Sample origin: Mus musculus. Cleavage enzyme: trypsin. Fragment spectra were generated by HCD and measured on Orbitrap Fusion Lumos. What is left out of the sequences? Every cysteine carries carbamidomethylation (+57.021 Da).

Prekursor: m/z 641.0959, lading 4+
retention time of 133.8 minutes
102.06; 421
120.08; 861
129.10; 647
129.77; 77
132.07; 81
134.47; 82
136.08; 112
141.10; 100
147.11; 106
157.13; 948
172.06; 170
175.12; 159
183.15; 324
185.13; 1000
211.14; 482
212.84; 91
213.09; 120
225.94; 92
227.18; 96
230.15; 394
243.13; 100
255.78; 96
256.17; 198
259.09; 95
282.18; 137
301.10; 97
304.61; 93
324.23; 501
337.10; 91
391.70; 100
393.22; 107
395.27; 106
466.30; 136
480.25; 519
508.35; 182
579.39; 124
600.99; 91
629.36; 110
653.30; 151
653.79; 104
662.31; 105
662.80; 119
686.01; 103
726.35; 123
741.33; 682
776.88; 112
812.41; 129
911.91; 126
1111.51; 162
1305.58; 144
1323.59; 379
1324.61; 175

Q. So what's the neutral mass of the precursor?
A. Applying (m/z − 1.00728) × 4 yields 2560.354 Da.

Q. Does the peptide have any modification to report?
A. Yes, record deamidation on N14.

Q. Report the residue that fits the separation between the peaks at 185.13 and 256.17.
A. The step is 71.04; alanine (A) has residue mass 71.04 and matches it.

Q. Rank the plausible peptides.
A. {"ALAPLLLAFVTKPN[+0.9840]GALETCSFAR": 0.95}

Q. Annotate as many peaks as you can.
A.
- 102.06: imm. E
- 120.08: imm. F
- 157.13: a2
- 175.12: y1
- 183.15: int. PL-CO
- 185.13: b2
- 211.14: int. PL
- 213.09: int. PN[+0.9840]
- 227.18: int. LL
- 230.15: int. TK
- 243.13: int. LE
- 256.17: b3
- 282.18: int. LAP
- 324.23: int. PLL
- 393.22: y3
- 395.27: int. LAPL
- 466.30: b5
- 480.25: y4
- 508.35: int. PLLLA
- 579.39: b6
- 653.30: y12-H2O++
- 653.79: y12-NH3++
- 662.31: y12++
- 726.35: y13++
- 741.33: y6
- 776.88: y14++
- 1111.51: y10
- 1305.58: y12-H2O
- 1323.59: y12

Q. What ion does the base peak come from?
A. It is b2 at m/z 185.13: the first 2 residues (AL), charge 1+.

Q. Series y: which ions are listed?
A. y1, y3, y4, y6, y10, y12, y13 and y14.

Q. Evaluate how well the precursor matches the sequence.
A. Using the theoretical m/z of 641.1004, one obtains an error of -7.0 ppm.